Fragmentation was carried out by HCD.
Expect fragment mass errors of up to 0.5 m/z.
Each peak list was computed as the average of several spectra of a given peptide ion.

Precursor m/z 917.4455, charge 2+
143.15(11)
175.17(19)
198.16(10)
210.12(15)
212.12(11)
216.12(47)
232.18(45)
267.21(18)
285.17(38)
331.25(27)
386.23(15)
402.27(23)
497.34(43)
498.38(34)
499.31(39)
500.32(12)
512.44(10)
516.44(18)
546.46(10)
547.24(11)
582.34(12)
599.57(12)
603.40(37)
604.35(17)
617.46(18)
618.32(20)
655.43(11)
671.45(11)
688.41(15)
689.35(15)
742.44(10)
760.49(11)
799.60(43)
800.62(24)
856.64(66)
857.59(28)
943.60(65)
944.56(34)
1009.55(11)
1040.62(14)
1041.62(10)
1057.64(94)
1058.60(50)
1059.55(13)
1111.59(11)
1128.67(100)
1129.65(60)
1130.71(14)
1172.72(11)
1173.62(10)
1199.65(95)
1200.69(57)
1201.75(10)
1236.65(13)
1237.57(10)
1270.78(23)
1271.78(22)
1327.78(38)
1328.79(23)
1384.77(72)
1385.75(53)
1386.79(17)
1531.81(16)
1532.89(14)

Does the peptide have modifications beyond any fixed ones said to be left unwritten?
No, none.

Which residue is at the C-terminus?
It is arginine (R).

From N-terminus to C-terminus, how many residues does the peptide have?
Peptide length = 20 residues.

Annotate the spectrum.
175.17 y1 +R; 232.18 y2 +G; 331.25 y3 +V; 402.27 y4 +A; 516.44 y5 +N; 603.40 y6 +S; 799.60 y8 +PV; 856.64 y9 +G; 943.60 y10 +S; 1057.64 y11 +N; 1128.67 y12 +A; 1199.65 y13 +A; 1270.78 y14 +A; 1327.78 y15 +G; 1384.77 y16 +G; 1531.81 y17 +F; 216.12 b2 +NT; 499.31 y5-NH3; 1040.62 y11-NH3; 1111.59 y12-NH3; 655.43 y15-H2O^2; 198.16 b2-H2O; 285.17 b3-H2O; 546.46 b6-H2O; 547.24 b6-NH3; 617.46 b7-H2O; 618.32 b7-NH3; 688.41 b8-H2O; 689.35 b8-NH3; 760.49 b9-NH3; 500.32 y5-NH3+i; 604.35 y6+i; 800.62 y8+i; 857.59 y9+i; 944.56 y10+i; 1041.62 y11-NH3+i; 1058.60 y11+i; 1129.65 y12+i; 1200.69 y13+i; 1271.78 y14+i; 1328.79 y15+i; 1385.75 y16+i; 1532.89 y17+i

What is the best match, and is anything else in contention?
NTSFGGAAANSGPVSNAVGR
Conf.: almost certain
Other candidates: nothing close

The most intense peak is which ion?
m/z 1128.67 = y12; the last 12 residues (ANSGPVSNAVGR), charge 1+.

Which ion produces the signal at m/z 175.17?
The ion observed at m/z 175.17 is y1. It represents the last residue (R), charge 1+.

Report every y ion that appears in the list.
y1, y2, y3, y4, y5, y6, y8, y9, y10, y11, y12, y13, y14, y15, y16 and y17.